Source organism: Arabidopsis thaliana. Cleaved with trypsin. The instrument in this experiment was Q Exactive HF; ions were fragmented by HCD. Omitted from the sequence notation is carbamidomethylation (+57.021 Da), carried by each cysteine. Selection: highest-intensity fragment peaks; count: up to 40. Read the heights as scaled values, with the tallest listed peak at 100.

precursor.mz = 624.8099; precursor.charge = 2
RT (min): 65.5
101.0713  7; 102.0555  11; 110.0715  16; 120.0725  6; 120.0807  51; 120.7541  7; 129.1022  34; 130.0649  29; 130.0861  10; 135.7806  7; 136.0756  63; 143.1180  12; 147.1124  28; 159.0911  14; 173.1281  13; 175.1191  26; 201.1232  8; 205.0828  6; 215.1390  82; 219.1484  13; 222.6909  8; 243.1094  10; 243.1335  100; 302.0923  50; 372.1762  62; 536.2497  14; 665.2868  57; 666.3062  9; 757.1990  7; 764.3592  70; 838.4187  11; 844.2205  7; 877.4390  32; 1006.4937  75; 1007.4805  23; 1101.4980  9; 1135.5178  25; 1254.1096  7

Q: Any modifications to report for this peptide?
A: No reportable modification.

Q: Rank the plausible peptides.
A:
1. IEELVEETMR (99%)

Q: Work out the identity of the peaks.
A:
mz,ion
102.06,Imm-E
175.12,y1
215.14,a2
243.13,b2
372.18,b3
536.25,y4
665.29,y5
764.36,y6
877.44,y7
1006.49,y8
1135.52,y9

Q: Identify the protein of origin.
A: (thale cress) hypothetical protein (AT9943_LOCUS7005, A0A7G2E9V2), residues 862 to 871; number of other genes with the same peptide: 5.